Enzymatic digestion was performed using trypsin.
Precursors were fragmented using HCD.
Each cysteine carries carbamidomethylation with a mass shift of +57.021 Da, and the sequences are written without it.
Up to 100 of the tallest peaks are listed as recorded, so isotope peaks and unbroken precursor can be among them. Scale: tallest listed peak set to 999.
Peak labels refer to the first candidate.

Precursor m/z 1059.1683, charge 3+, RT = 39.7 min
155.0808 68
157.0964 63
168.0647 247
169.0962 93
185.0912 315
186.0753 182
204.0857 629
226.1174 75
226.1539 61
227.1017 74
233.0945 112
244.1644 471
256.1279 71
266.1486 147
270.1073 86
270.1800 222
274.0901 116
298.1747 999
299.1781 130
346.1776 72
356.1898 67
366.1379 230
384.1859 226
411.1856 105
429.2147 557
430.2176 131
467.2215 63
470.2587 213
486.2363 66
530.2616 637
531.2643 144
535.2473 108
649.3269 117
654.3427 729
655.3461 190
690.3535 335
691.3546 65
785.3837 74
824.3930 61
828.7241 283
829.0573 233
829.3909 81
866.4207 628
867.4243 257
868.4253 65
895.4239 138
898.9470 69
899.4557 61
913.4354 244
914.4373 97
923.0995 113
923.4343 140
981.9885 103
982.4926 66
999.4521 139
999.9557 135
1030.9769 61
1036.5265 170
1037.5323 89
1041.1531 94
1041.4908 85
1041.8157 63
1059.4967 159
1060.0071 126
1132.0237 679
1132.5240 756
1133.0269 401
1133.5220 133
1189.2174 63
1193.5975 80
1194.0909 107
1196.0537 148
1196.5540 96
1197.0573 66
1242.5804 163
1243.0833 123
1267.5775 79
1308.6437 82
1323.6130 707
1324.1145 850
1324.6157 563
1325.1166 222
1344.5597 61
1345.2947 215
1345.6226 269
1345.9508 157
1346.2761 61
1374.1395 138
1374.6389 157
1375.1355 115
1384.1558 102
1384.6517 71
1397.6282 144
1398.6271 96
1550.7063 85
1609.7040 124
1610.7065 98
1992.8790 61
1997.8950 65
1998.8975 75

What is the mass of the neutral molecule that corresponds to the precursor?
With 1.00728 as the proton mass, (m/z − 1.00728) × 3 = 3174.483 Da.

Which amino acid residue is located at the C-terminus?
That is lysine (K).

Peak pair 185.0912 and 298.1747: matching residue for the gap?
Observed 113.0835, residue mass 113.0841, matched to leucine or isoleucine (L/I).

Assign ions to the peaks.
y2 +PK (244.1644) | y4 +PE (470.2587) | y6 +PS (654.3427) | y8 +PD (866.4207) | y10 +GL (1036.5265) | y13 +GSQ (1308.6437) | y20 (1997.8950) | y20²⁺ (999.4521) | y23²⁺ +PPA (1132.0237) | y25²⁺ +GA (1196.0537) | y28²⁺ +PGT (1323.6130) | y29²⁺ +T (1374.1395) | b2 +(ac)-AA (185.0912) | b3 +L (298.1747) | b4 +M (429.2147) | b5 +T (530.2616) | b8 +PGT (785.3837) | b10 +GA (913.4354) | y2-H2O (226.1539) | b9-H2O (824.3930) | b10-H2O (895.4239) | a2 (157.0964) | a3 (270.1800) | internal PG (155.0808) | internal AP (169.0962) | internal GAP (226.1174) | internal PE (227.1017) | internal MT (233.0945) | internal TPG (256.1279) | internal APP (266.1486) | internal PGD (270.1073) | internal LMT (346.1776) | internal PGTGA (384.1859) | internal PSPE (411.1856) | internal PPAPGD (535.2473) | b3 iso1 (299.1781) | b4 iso1 (430.2176) | b5 iso1 (531.2643) | y6 iso1 (655.3461) | y8 iso1 (867.4243) | y8 iso2 (868.4253) | b10 iso1 (914.4373) | y20²⁺ iso1 (999.9557) | y10 iso1 (1037.5323) | y23²⁺ iso1 (1132.5240) | y23²⁺ iso2 (1133.0269) | y23²⁺ iso3 (1133.5220) | y25²⁺ iso1 (1196.5540) | y25²⁺ iso2 (1197.0573) | y28²⁺ iso1 (1324.1145) | y28²⁺ iso2 (1324.6157) | y28²⁺ iso3 (1325.1166) | y29²⁺ iso1 (1374.6389) | y29²⁺ iso2 (1375.1355) | y20 iso1 (1998.8975)

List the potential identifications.
(ac)-AALMTPGTGAPPAPGDFSGEGSQGLPDPSPEPK, 99%